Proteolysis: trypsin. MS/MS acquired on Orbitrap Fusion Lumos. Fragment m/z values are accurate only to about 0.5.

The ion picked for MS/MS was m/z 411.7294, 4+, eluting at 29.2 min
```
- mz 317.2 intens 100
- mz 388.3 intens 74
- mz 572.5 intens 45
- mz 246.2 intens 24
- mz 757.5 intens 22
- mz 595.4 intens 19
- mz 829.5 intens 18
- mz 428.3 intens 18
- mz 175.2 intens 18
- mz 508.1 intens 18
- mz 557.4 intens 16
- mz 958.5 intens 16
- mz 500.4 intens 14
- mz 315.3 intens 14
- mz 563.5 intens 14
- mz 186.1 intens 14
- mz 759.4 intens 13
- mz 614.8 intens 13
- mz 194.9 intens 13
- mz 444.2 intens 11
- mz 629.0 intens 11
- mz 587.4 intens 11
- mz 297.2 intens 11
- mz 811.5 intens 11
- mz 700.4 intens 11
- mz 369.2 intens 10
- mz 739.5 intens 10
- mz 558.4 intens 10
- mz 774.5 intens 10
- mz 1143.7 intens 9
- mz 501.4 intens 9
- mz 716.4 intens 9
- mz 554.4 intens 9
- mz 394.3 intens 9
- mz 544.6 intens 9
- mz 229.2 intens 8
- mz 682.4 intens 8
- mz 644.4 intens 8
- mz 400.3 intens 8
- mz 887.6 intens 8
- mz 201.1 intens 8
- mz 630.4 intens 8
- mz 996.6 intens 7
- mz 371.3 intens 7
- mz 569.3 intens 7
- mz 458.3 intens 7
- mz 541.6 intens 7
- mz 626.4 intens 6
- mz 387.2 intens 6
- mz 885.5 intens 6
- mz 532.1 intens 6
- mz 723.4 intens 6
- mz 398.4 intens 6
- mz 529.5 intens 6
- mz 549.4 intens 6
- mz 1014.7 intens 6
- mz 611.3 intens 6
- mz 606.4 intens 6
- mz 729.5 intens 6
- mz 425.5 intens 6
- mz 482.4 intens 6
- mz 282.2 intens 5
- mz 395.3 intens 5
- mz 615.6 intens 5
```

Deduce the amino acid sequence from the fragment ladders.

The precursor sits at m/z 411.7294 with charge 4+, so the neutral mass is 1642.888 Da.

From the C-terminus, the y series, with water plus one proton (19.018) as its origin:
y1 175.2: +156.2 = R
y2 246.2: +71.0 = A
y3 317.2: +71.0 = A
y4 388.3: +71.1 = A
y5 501.4: +113.1 = L/I
y6 630.4: +129.0 = E
y7 759.4: +129.0 = E
y8 887.6: +128.2 = K/Q
From the last y ion up to MH+: 756.3 = residues not identified by this step

From a start of one proton (1.007), the b ions read from the N-terminal end:
b2 186.1: +185.1 = a gap consistent with A + N, or G + K/Q
b3 315.3: +129.2 = E
b4 428.3: +113.0 = L/I
b5 557.4: +129.1 = E
b6 644.4: +87.0 = S
b7 757.5: +113.1 = L/I
b8 885.5: +128.0 = K/Q
b9 1014.7: +129.2 = E
b10 1143.7: +129.0 = E

So far the sequence reads [185.1 Da]ELESL(K/Q)EELAAAR, with masses in place of the unread parts. L = Leu or Ile.

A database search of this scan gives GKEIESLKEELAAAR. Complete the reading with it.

The gap of 185.1 is GK, calculated 185.116.
Calculated mass 1642.889 Da; observed 1642.888 Da.

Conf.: near certain, 99%
Fragment matches:
y1: 175.2
b2: 186.1
y4²⁺: 194.9
y2-NH3: 229.2
y2: 246.2
b3-H2O: 297.2
b3: 315.3
y3: 317.2
y4: 388.3
b4: 428.3
y8²⁺ or y12³⁺: 444.2
y5: 501.4
b9²⁺: 508.1
y10²⁺: 544.6
b5: 557.4
b10-H2O²⁺: 563.5
b10²⁺: 572.5
b6-H2O: 626.4
b11²⁺: 629.0
y6: 630.4
b6: 644.4
b7: 757.5
y7: 759.4
b8: 885.5
y8: 887.6
b9-H2O: 996.6
b9: 1014.7
b10: 1143.7